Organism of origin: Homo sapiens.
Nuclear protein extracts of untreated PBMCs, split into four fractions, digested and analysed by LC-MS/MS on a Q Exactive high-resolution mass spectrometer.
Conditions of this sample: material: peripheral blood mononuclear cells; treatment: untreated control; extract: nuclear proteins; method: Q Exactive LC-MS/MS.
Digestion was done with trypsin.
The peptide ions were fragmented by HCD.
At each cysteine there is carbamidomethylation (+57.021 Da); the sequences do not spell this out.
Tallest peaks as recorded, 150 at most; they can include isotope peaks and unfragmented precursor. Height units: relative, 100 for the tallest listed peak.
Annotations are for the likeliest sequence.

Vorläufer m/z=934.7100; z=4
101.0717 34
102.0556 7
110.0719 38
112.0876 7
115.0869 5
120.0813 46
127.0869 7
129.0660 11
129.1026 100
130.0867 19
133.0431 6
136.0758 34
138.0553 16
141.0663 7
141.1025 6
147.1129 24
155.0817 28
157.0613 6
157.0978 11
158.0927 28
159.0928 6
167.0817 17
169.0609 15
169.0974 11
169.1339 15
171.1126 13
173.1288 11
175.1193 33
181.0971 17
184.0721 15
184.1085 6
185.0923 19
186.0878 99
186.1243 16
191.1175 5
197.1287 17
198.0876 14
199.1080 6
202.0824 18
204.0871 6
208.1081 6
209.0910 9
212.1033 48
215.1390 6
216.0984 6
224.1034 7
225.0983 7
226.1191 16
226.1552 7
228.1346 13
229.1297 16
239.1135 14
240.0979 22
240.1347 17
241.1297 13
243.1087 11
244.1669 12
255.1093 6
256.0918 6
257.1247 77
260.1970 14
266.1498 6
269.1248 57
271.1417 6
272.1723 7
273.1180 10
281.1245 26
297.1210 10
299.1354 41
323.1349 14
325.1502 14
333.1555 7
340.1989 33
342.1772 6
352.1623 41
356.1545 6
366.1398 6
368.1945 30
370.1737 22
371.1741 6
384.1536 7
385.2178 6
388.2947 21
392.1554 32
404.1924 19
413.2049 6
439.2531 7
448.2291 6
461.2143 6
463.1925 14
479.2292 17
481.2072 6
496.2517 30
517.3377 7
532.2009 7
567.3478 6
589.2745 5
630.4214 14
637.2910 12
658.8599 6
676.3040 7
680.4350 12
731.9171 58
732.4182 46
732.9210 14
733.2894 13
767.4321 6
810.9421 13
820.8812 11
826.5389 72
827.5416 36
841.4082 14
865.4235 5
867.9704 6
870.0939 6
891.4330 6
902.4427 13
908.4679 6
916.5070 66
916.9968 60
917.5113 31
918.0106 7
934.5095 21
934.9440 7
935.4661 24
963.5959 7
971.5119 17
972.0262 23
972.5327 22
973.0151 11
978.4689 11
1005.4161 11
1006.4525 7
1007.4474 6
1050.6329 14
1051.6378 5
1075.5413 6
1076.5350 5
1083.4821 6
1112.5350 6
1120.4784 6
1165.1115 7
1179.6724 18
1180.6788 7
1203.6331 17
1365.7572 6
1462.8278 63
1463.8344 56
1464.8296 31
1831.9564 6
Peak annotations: 147.1129 -> y1, 260.1970 -> y2, 388.2947 -> y3, 517.3377 -> y4, 630.4214 -> y5, 826.5389 -> y7, 963.5959 -> y8, 1050.6329 -> y9, 1179.6724 -> y10, 1462.8278 -> y13, 731.9171 -> y13++, 767.4321 -> y14++, 810.9421 -> y15++, 867.9704 -> y16++, 916.5070 -> y17++, 186.0878 -> b2, 257.1247 -> b3, 404.1924 -> b4, 461.2143 -> b5, 589.2745 -> b6, 676.3040 -> b7, 1120.4784 -> b13, 129.1026 -> y1-H2O, 130.0867 -> y1-NH3, 971.5119 -> y18-H2O++, 972.0262 -> y18-NH3++, 169.0609 -> b2-NH3, 239.1135 -> b3-H2O, 240.0979 -> b3-NH3, 158.0927 -> a2, 229.1297 -> a3, 184.0721 -> int. SGG-H2O, 198.0876 -> int. AGS-H2O, 202.0824 -> int. SGG, 216.0984 -> int. AGS, 243.1087 -> int. GGAG, 255.1093 -> int. GQS-H2O, 269.1248 -> int. PGN, 271.1417 -> int. GNV, 273.1180 -> int. GQS, 281.1245 -> int. NSP-H2O, 299.1354 -> int. NSP, 333.1555 -> int. FGQ, 342.1772 -> int. NVQ, 356.1545 -> int. NSPG, 368.1945 -> int. PGNV, 370.1737 -> int. PNSA, 413.2049 -> int. PSVE, 439.2531 -> int. PVLE, 496.2517 -> int. PGNVQ, 567.3478 -> int. PVLEK, 637.2910 -> int. PSVESH, 680.4350 -> int. PVLEKL, 101.0717 -> imm. Q, 102.0556 -> imm. E, 110.0719 -> imm. H, 120.0813 -> imm. F, 371.1741 -> int. PNSA isotope, 732.4182 -> y13++ isotope, 732.9210 -> y13++ 2nd isotope, 827.5416 -> y7 isotope, 972.5327 -> y18-NH3++ isotope, 1051.6378 -> y9 isotope, 1180.6788 -> y10 isotope, 1463.8344 -> y13 isotope, 1464.8296 -> y13 2nd isotope
Interpretation: NAAFGQSGGAGSDSNSPGNVQPNSAPSVESHPVLEKLK as its M+1 isotope (confidence 85%)
Modifications: none; Formula: C157H248N48O58; Cleavages seen: 21 of 37; Protein: YTH domain-containing family protein 1 (YTHDF1, Q9BYJ9); Protein positions: 335-372; Measured neutral mass: 3734.811 Da (M+1 peak); Order taken from the database: N1-A2, G8-D13, S14-Q21, P26-V28, P32-V33